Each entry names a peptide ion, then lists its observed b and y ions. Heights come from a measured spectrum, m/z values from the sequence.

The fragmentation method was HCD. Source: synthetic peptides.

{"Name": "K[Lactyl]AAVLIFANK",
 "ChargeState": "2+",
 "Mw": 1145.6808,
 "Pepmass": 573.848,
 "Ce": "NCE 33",
 "mz_array": [147.113,261.156,272.160,343.198,442.266,479.261,555.350,592.345],
 "intensity_array": [51,40,24,5,3,65,6,100],
 "assignment": ["y1+","y2+","b2+","b3+","b4+","y4+","b5+","y5+"]}

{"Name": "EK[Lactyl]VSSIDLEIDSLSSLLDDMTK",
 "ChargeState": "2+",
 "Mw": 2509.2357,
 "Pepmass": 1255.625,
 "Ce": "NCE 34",
 "mz_array": [147.113,248.160,330.166,379.201,429.234,494.228,516.266,609.255,716.383,722.339,831.409,835.423,922.455,1009.487,1122.571,1209.603,1324.630,1437.714,1566.757],
 "intensity_array": [19,12,100,17,57,32,14,28,12,33,14,17,36,46,19,33,38,20,22],
 "assignment": ["y1+","y2+","b2+","y3+","b3+","y4+","b4+","y5+","b6+","y6+","b7+","y7+","y8+","y9+","y10+","y11+","y12+","y13+","y14+"]}

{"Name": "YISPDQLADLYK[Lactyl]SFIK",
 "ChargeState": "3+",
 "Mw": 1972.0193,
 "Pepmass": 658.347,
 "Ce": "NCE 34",
 "mz_array": [147.113,204.136,260.197,277.155,347.710,364.187,407.265,429.242,461.239,485.784,494.297,576.266,694.413,704.325,817.409,857.477,888.446,970.561,1003.473,1085.588,1116.557,1156.625,1269.709,1279.620,1397.767,1512.794],
 "intensity_array": [29,2,19,28,1,34,22,11,2,3,60,11,80,52,15,100,6,27,19,56,4,37,9,1,1,2],
 "assignment": ["y1+","y3++","y2+","b2+","y5++","b3+","y3+","y6++","b4+","y7++","y4+","b5+","y5+","b6+","b7+","y6+","b8+","y7+","b9+","y8+","b10+","y9+","y10+","b11+","y11+","y12+"]}

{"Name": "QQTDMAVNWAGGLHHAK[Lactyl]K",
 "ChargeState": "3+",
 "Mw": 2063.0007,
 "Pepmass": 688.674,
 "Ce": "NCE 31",
 "mz_array": [147.113,257.124,278.166,346.696,347.229,358.172,403.238,418.266,431.748,460.259,473.199,495.778,555.325,588.817,604.240,645.839,675.277,692.384,695.373,730.891,796.412,853.925,862.489,888.388,904.449,919.511,968.478,990.548,1176.627,1259.547,1290.670,1389.739],
 "intensity_array": [73,26,6,19,24,4,2,22,7,45,5,53,57,32,14,37,1,32,14,24,28,10,23,5,27,100,2,85,20,6,6,3],
 "assignment": ["y1+","b2+","y4++","y5++","y2+","b3+","y6++","y3+","y7++","y8++","b4+","y9++","y4+","y10++","b5+","y11++","b6+","y5+","y12++","y13++","y14++","y15++","y7+","b8+","y16++","y8+","y17++","y9+","y10+","b12+","y11+","y12+"]}

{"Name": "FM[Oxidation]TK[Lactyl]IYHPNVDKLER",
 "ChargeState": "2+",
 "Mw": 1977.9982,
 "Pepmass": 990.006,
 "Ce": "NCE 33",
 "mz_array": [175.119,295.111,396.159,545.341,970.532,1107.591,1270.654,1383.738],
 "intensity_array": [18,11,7,17,100,36,40,12],
 "assignment": ["y1+","b2+","b3+","y4+","y8+","y9+","y10+","y11+"]}

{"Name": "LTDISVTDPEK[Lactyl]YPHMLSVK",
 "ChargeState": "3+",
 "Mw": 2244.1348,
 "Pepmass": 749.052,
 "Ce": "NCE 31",
 "mz_array": [147.113,215.139,246.181,330.166,333.213,357.702,406.228,443.250,446.297,530.282,577.338,587.818,629.350,636.322,700.866,714.397,717.854,758.379,808.903,811.449,845.425,858.437,901.953,958.495,974.513,1000.488,1016.009,1174.629,1303.672,1400.724,1515.751,1616.799],
 "intensity_array": [21,48,7,74,13,1,5,11,16,6,14,6,3,1,100,5,2,12,20,50,1,6,21,1,33,13,4,11,3,36,6,6],
 "assignment": ["y1+","b2+","y2+","b3+","y3+","y6++","y7++","b4+","y4+","b5+","y5+","y9++","b6+","b11++","y11++","y6+","b12++","y12++","y13++","y7+","b8+","y14++","y15++","y16++","y8+","b17++","y17++","y9+","y10+","y11+","y12+","y13+"]}

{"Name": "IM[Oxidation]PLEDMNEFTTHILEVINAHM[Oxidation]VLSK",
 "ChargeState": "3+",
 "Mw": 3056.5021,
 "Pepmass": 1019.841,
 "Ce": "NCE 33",
 "mz_array": [147.113,234.145,261.127,446.297,593.333,730.392,915.472,1028.556,1256.667,1369.751,1482.835],
 "intensity_array": [27,15,100,15,13,14,19,29,19,24,16],
 "assignment": ["y1+","y2+","b2+","y4+","y5+","y6+","y8+","y9+","y11+","y12+","y13+"]}

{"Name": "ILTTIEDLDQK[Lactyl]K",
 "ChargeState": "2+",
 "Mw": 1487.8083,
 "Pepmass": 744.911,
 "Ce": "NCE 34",
 "mz_array": [147.113,227.175,328.223,347.229,429.271,475.287,530.780,542.355,590.314,631.827,688.369,703.398,786.424,818.425,947.468,1060.552,1161.600,1262.647,1375.731],
 "intensity_array": [23,77,17,66,8,28,2,2,37,2,2,35,1,46,100,56,49,92,12],
 "assignment": ["y1+","b2+","b3+","y2+","b4+","y3+","y8++","b5+","y4+","y10++","y11++","y5+","b7+","y6+","y7+","y8+","y9+","y10+","y11+"]}